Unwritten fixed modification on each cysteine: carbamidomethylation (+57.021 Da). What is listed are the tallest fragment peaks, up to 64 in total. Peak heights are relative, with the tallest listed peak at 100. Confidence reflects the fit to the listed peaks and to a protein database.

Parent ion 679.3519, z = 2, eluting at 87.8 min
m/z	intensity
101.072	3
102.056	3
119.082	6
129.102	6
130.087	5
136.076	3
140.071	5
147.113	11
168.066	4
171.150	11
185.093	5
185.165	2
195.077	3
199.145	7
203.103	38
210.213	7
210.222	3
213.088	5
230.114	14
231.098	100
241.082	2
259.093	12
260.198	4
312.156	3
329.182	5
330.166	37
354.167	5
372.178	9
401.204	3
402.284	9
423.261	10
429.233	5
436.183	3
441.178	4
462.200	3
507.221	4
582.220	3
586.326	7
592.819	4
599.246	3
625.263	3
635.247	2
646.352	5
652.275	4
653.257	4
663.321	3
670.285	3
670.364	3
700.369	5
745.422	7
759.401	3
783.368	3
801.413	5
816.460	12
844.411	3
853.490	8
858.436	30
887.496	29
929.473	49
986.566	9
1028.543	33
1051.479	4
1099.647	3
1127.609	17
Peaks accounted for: 147.113 [y1], 260.198 [y2], 423.261 [y3], 586.326 [y4], 700.369 [y5], 801.413 [y6], 858.436 [y7], 929.473 [y8], 1028.543 [y9], 1127.609 [y10], 231.098 [b2], 330.166 [b3], 429.233 [b4], 129.102 [y1-H2O], 130.087 [y1-NH3], 213.088 [b2-H2O], 312.156 [b3-H2O], 203.103 [a2], 171.150 [VV-CO internal], 199.145 [VV internal], 230.114 [AGT internal], 329.182 [VAGT internal], 436.183 [GTNY internal], 441.178 [NYY internal], 136.076 [imm(Y)]
Proposed sequence: TQ[Deamidated]VVAGTNYYIK
Match probability: 0.90
Mods: deamidation on Q2 | Molecular formula: C62H96N14O20 | Precursor error: -2.4 ppm | Share of listed intensity explained: 67% | Backbone bonds with an ion: 10 of 11 | From protein: Cystatin-A (CSTA, P01040) | Location: 45-56 | Taxon: Homo sapiens | Precursor neutral mass: 1356.689 Da

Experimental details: The material is from Homo sapiens. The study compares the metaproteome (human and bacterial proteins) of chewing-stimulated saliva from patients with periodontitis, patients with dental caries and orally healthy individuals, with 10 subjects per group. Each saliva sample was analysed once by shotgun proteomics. Recorded for this sample: material: stimulated saliva; extract: LysC and trypsin digest; method: nano-LC C18 reversed phase, Q Exactive HF, top12 DDA HCD. Protease for the digest: trypsin. Precursor fragmentation: HCD.